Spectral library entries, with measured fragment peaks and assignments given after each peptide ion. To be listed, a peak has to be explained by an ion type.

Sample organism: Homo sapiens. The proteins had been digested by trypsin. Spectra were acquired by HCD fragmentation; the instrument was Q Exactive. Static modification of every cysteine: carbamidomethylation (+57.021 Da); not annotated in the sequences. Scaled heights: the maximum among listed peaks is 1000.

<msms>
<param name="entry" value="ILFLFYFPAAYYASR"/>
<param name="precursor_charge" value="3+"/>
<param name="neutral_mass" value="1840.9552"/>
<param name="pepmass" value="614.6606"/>
<mz_array>112.088 120.081 136.076 141.103 158.093 169.097 175.119 199.181 207.113 227.176 233.165 235.108 240.135 245.126 261.160 262.150 283.145 299.140 306.147 311.139 316.163 327.135 330.162 333.189 374.245 387.203 398.172 403.199 408.230 424.223 449.726 458.208 459.335 469.210 479.228 487.328 496.253 521.314 523.260 566.261 571.294 634.398 637.303 642.292 659.317 730.354 769.466 797.463 801.391 880.434 881.425 898.444 944.531 1045.513 1208.577</mz_array>
<intensity_array>18 1000 603 193 42 218 139 373 46 242 212 47 160 62 341 50 170 58 14 158 54 20 12 178 206 17 33 28 133 115 173 79 20 18 30 31 317 51 24 14 81 41 12 12 293 375 15 46 271 17 13 554 20 67 33</intensity_array>
<ion>"Imm-R-NH3" "Imm-F" "Imm-Y" "internal PA-CO" "y1-NH3" "internal PA" "y1" "a2" "internal AY-CO" "b2" "internal LF-CO" "internal AY" "internal PAA" "y2-NH3" "internal LF" "y2" "internal FY-CO" "internal YY-CO" "internal AAY" "internal FY" "y3-NH3" "internal YY" "y5++" "y3" "b3" "internal FPAA" "internal AYY" "internal PAAY" "internal FLF" "internal LFY" "y8++" "internal FYF" "a4" "internal AAYY" "y4-NH3" "b4" "y4" "internal LFLF" "y9++" "internal PAAYY" "internal FLFY" "b5" "internal PAAYYA" "y5-NH3" "y5" "y6" "a6" "b6" "y7" "y8-H2O" "y8-NH3" "y8" "b7" "y9" "y10"</ion>
</msms>
Posterior probability: 99%

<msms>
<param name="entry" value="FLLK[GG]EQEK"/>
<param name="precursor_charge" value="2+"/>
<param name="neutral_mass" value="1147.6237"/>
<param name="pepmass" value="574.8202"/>
<mz_array>101.072 102.056 120.081 129.103 130.087 147.113 199.181 227.176 233.165 240.098 258.109 258.145 261.160 276.156 354.178 356.229 372.189 386.204 387.189 388.201 404.215 444.743 469.316 485.275 500.248 501.288 515.247 533.258 613.333 616.384 629.292 757.388 758.372 775.396 870.471 871.456 888.481 1001.564</mz_array>
<intensity_array>10 28 1000 123 69 129 54 24 960 37 16 68 390 54 20 33 26 77 65 24 66 136 10 29 27 39 94 209 19 13 31 21 12 278 24 16 447 64</intensity_array>
<ion>"Imm-Q" "Imm-E" "Imm-F" "y1-H2O" "y1-NH3" "y1" "internal LL-CO" "internal LL" "a2" "internal EQ-H2O" "internal EQ" "y2-H2O" "b2" "y2" "internal K[GG]E-H2O" "internal LK[GG]" "internal K[GG]E" "y3-H2O" "y3-NH3" "y5++" "y3" "y6++" "internal LLK[GG]" "internal LK[GG]E" "internal K[GG]EQ" "y7++" "y4-H2O" "y4" "internal LK[GG]EQ" "b4" "internal K[GG]EQE" "y5-H2O" "y5-NH3" "y5" "y6-H2O" "y6-NH3" "y6" "y7"</ion>
</msms>
Posterior probability: 99%

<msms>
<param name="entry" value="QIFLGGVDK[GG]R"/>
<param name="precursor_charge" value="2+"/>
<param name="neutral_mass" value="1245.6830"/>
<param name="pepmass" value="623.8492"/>
<mz_array>101.072 115.051 120.081 175.119 214.155 224.140 225.124 233.165 242.150 261.160 371.209 372.191 389.219 400.231 417.258 484.291 532.286 542.299 614.845 631.353 688.375 728.371 745.397 812.434 858.482 1005.550</mz_array>
<intensity_array>186 43 810 180 855 296 114 208 488 61 229 188 181 55 840 42 136 28 260 84 234 30 1000 35 426 635</intensity_array>
<ion>"a1" "internal GG" "Imm-F" "y1" "a2" "b2-H2O" "b2-NH3" "internal IF-CO" "b2" "internal IF" "b3-H2O" "b3-NH3" "b3" "y2-NH3" "y2" "b4-H2O" "y3" "b5-NH3" "p-H2O++" "y4" "y5" "y6-NH3" "y6" "b8-H2O" "y7" "y8"</ion>
</msms>
Posterior probability: 99%

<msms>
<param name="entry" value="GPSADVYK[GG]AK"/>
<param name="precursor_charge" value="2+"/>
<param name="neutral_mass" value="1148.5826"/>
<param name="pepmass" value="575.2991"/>
<mz_array>127.087 129.103 130.087 131.082 136.076 141.066 147.113 155.082 157.097 159.077 167.082 185.092 187.108 201.124 214.119 215.103 218.150 224.103 238.119 242.114 256.093 256.130 274.104 285.156 286.141 295.141 313.151 314.183 371.156 373.174 406.209 410.169 428.178 442.279 460.289 477.246 489.258 499.253 505.278 509.239 527.247 546.790 620.304 623.353 722.422 837.449 908.487 977.510 995.518</mz_array>
<intensity_array>1000 156 94 57 72 26 209 679 57 73 74 80 70 113 35 82 163 310 71 321 111 38 75 98 42 161 67 184 110 38 123 91 74 23 389 135 33 29 71 25 25 93 33 453 320 379 317 30 396</intensity_array>
<ion>"a2" "y1-H2O" "y1-NH3" "internal SA-CO" "Imm-Y" "internal SA-H2O" "y1" "b2" "internal PS-CO" "internal SA" "internal PS-H2O" "internal PS" "internal DV-CO" "y2-NH3" "a3" "internal DV" "y2" "b3-H2O" "internal PSA-H2O" "b3" "internal SAD-H2O" "internal PSA" "internal SAD" "a4" "internal ADV" "b4-H2O" "b4" "internal K[GG]A" "internal PSAD" "internal SADV" "internal YK[GG]" "b5-H2O" "b5" "y3-H2O" "y3" "internal YK[GG]A" "y8-H2O++" "a6" "internal VYK[GG]" "b6-H2O" "b6" "y9++" "internal DVYK[GG]" "y4" "y5" "y6" "y7" "y8-H2O" "y8"</ion>
</msms>
Posterior probability: 99%

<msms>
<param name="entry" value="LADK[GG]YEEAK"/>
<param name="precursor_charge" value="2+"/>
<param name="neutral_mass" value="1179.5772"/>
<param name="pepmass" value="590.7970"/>
<mz_array>102.056 129.103 130.087 136.076 147.113 157.134 159.077 185.129 187.072 200.140 201.124 218.151 265.119 293.114 300.155 329.182 347.193 358.173 406.209 422.156 429.210 441.223 458.225 476.237 498.736 521.234 534.254 535.250 542.294 639.301 881.439 979.444 996.466 1049.499 1067.503</mz_array>
<intensity_array>63 495 288 123 406 1000 35 571 55 127 54 670 34 40 90 245 150 127 56 55 102 109 116 327 106 54 99 80 67 684 203 60 423 60 348</intensity_array>
<ion>"Imm-E" "y1-H2O" "y1-NH3" "Imm-Y" "y1" "a2" "internal AD-CO" "b2" "internal AD" "y2-H2O" "y2-NH3" "y2" "internal YE-CO" "internal YE" "b3" "y3-H2O" "y3" "internal DK[GG]" "internal K[GG]Y" "internal YEE" "internal ADK[GG]" "y6++" "y4-H2O" "y4" "y7++" "internal DK[GG]Y" "y8++" "internal K[GG]YE" "b4" "y5" "y6" "y7-NH3" "y7" "y8-H2O" "y8"</ion>
</msms>
Posterior probability: 99%

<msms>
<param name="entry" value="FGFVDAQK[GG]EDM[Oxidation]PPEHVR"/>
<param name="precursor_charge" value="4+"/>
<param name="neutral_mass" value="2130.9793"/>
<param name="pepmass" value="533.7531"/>
<mz_array>101.072 102.056 110.072 120.081 159.077 175.119 177.103 187.072 187.108 200.103 205.098 215.103 219.150 247.144 274.188 286.141 304.167 319.176 352.166 354.179 362.172 367.702 372.189 409.220 411.247 441.220 540.289 563.256 634.252 637.344 652.324 652.826 684.325 734.397 739.845 751.876 752.371 783.874 809.386 817.433 841.388 881.435 932.463 996.458 1061.507 1125.502</mz_array>
<intensity_array>33 11 38 1000 21 64 211 22 13 18 157 26 81 14 25 11 11 20 28 16 18 118 15 11 50 20 17 11 15 101 11 13 18 188 13 10 11 12 16 21 22 24 12 12 12 21</intensity_array>
<ion>"Imm-Q" "Imm-E" "Imm-H" "Imm-F" "internal DA-CO" "y1" "a2" "internal DA" "internal VD-CO" "internal AQ" "b2" "internal VD" "internal FV-CO" "internal FV" "y2" "internal VDA" "internal GFV" "y5++" "b3" "internal K[GG]E-H2O" "internal FVD" "y6++" "internal K[GG]E" "y7-CH4SO++" "y3" "y7++" "y4" "y9++" "internal K[GG]EDM[Oxidation]" "y5" "y10-CH4SO++" "y10-CH4SO++ iso1" "y10++" "y6" "y11-NH3++" "y12-CH4SO++" "y12-CH4SO++ iso1" "y12++" "y13-CH4SO++" "y7-CH4SO" "y13++" "y7" "y8-CH4SO" "y8" "y9-CH4SO" "y9"</ion>
</msms>
Posterior probability: 99%